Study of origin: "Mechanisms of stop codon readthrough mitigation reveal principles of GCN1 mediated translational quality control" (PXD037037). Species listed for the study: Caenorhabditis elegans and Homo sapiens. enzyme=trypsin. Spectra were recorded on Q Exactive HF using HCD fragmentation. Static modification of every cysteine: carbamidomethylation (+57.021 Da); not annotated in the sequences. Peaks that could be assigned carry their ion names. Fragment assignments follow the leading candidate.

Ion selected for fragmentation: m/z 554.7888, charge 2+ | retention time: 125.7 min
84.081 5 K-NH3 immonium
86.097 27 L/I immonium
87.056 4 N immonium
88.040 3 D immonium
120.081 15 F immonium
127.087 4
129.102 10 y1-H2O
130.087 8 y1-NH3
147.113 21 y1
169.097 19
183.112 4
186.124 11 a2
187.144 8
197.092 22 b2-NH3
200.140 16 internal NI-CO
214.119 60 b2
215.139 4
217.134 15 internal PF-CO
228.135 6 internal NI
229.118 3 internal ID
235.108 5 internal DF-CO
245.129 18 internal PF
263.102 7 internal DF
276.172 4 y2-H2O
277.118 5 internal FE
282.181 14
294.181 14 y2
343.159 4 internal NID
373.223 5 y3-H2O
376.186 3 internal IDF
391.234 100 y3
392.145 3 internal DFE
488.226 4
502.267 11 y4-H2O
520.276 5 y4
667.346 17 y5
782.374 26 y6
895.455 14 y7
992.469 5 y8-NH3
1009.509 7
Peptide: VNIDFEPFK (prob. 99%)
Elemental formula: C53H77N11O15
Monoisotopic mass: 1107.5601 Da
Backbone bonds with an ion: 7 of 8
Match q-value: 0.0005
Precursor neutral mass: 1107.563 Da
Residues whose order the peaks leave open: V1-N2